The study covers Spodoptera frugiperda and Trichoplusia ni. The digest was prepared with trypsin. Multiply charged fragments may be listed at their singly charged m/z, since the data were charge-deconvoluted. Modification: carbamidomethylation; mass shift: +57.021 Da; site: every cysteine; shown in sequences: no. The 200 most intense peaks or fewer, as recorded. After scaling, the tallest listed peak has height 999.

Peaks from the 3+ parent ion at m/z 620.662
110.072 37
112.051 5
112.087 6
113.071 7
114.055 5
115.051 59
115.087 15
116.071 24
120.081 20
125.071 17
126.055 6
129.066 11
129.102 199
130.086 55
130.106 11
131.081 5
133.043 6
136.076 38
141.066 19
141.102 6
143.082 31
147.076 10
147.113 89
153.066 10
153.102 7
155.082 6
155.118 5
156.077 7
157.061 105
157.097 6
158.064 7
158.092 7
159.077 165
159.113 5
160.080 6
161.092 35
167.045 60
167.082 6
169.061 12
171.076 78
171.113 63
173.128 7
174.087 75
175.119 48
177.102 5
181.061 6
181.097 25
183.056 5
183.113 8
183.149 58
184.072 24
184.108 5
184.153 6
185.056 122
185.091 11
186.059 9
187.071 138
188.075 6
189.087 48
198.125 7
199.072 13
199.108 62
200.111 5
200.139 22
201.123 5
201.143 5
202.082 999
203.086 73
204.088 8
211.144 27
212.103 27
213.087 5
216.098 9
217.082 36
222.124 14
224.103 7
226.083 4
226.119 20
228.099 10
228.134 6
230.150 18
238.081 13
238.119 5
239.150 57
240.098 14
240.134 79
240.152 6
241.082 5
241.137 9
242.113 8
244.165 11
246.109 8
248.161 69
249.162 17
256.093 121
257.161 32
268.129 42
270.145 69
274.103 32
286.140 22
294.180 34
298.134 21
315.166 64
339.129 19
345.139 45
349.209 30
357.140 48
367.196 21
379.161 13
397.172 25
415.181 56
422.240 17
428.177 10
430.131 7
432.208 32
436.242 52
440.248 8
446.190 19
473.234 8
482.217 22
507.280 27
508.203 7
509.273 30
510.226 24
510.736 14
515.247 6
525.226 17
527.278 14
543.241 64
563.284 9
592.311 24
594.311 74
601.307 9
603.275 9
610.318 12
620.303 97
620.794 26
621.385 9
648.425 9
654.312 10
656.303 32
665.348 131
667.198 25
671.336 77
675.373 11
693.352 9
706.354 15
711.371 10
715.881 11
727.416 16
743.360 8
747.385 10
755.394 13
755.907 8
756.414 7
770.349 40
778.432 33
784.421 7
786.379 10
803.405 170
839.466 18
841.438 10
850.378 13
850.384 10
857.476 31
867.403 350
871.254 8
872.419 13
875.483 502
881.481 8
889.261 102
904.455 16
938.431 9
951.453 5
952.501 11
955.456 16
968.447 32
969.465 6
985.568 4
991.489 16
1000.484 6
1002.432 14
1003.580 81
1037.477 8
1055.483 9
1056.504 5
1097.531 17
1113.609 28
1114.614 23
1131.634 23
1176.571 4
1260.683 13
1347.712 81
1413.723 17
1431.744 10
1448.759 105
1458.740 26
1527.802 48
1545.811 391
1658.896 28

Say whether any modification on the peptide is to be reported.
None.

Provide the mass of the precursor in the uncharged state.
1858.964 Da, where the mass equals 3 times (m/z − 1.00728).

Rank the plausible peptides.
SNLPTSEQKPIASASTTK 0.99

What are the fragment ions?
b2	202.082
y9	875.483
y15	1545.811
y1-H2O	129.102
AS internal	159.077
y7	665.348
b2-NH3	185.056
y14	1448.759
y1	147.113
y13	1347.712
y10	1003.580
TS-H2O internal	171.076
PTSEQK internal	671.336
a2	174.087
y6	594.311
b2 iso1	203.086
y2	248.161
b3	315.166
PTSEQ internal	543.241
PT-CO internal	171.113
PT internal	199.108
LP-CO internal	183.149
PTSE internal	415.181
y1-NH3	130.086
y4	436.242
y15-H2O	1527.802
TS internal	189.087
SEQ internal	345.139
PTS-H2O internal	268.129
SE internal	217.082
TS-CO internal	161.092
y8	778.432
QK internal	257.161
y9-H2O	857.476
y3	349.209
y16	1658.896
y5	507.280
LP internal	211.144
PT-H2O internal	181.097
y2-NH3^2	116.071
b2-H2O	184.072
y11	1131.634
PTS internal	286.140
NL-CO internal	200.139
AS-H2O internal	141.066
TSEQ internal	446.190
y2-H2O	230.150
y2 iso1	249.162
SE-H2O internal	199.072
y12	1260.683
y14-H2O^2	715.881
y1-H2O iso1	130.106
SAS-H2O internal	228.099
b15-H2O^2	747.385
y14-NH3	1431.744
b2-NH3 iso1	186.059
b2 iso2	204.088
SAS internal	246.109
SEQK internal	473.234
PIASA internal	440.248
NL internal	228.134
LP-CO internal iso1	184.153
AS internal iso1	160.080
PT internal iso1	200.111
NL-CO internal iso1	201.143
AS-CO internal	131.081
y10-H2O	985.568

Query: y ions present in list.
y1, y2, y3, y4, y5, y6, y7, y8, y9, y10, y11, y12, y13, y14, y15 and y16.